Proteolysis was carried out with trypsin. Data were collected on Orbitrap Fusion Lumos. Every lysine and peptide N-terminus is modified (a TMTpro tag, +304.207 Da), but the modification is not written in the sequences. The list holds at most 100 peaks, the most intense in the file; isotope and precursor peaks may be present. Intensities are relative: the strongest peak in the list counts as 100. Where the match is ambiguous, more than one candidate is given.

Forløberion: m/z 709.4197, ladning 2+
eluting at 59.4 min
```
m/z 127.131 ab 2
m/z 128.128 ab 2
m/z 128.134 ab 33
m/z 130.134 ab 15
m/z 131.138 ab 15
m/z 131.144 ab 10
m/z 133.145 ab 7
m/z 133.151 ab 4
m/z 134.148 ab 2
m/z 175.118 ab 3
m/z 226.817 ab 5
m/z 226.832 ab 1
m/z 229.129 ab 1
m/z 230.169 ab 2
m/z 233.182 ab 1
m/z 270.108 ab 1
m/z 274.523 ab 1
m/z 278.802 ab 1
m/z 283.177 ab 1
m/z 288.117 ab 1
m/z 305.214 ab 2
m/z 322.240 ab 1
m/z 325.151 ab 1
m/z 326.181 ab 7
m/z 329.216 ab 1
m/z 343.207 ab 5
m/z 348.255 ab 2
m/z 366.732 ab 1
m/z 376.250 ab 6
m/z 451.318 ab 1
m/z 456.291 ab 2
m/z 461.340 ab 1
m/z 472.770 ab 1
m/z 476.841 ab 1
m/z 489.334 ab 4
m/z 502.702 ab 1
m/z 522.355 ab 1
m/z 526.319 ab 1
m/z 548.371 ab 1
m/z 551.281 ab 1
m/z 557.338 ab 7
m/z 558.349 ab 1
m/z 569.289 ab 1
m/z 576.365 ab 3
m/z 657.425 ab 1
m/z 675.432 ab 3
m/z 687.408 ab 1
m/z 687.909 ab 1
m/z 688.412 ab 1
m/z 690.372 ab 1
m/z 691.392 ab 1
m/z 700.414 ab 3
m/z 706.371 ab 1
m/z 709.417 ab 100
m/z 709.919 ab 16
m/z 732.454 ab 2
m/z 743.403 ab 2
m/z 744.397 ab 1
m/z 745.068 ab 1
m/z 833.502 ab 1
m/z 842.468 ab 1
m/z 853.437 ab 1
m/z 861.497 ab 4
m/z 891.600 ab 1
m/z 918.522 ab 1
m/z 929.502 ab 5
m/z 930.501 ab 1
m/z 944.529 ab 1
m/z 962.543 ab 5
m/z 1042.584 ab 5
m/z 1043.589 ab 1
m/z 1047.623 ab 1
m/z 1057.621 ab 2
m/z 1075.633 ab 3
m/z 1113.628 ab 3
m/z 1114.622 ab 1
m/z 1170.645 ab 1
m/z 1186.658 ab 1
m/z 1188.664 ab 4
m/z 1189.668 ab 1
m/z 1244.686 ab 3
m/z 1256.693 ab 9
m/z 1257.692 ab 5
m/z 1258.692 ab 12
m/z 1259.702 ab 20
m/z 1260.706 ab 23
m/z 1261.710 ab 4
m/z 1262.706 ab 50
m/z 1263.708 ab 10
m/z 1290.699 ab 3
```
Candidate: ALSVGETLPAR
Estimated confidence: near certain, 99%
Alternative assignments: -
Molecular formula: C56[13C]7H109N15[15N]2O19; Theoretical neutral mass: 1416.8261 Da; Mass error: -0.9 ppm; Share of listed intensity explained: 63%; Cleavages seen: 9 of 10; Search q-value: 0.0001; Precursor neutral mass: 1416.825 Da
Peaks accounted for: 127.13 is reporter ion, 128.13 is reporter ion, 128.13 is reporter ion, 130.13 is reporter ion, 131.14 is reporter ion, 131.14 is reporter ion, 133.15 is reporter ion, 133.15 is reporter ion, 134.15 is reporter ion, 175.12 is y1, 229.13 is y2-NH3, 270.11 is internal GET-H2O, 288.12 is internal GET, 305.21 is cleaved tag, 326.18 is y3-NH3, 343.21 is y3, 348.26 is a1, 376.25 is b1, 456.29 is y4, 461.34 is a2, 489.33 is b2, 548.37 is a3, 557.34 is y5, 558.35 is b3-H2O, 576.37 is b3, 657.43 is b4-H2O, 675.43 is b4, 700.41 is precursor-H2O 2+, 709.42 is precursor 2+, 709.92 is precursor 2+ 13C, 732.45 is b5, 743.40 is y7, 833.50 is a6, 842.47 is y8, 861.50 is b6, 929.50 is y9, 930.50 is y9 13C, 944.53 is b7-H2O, 962.54 is b7, 1042.58 is y10, 1043.59 is y10 13C, 1057.62 is b8-H2O, 1075.63 is b8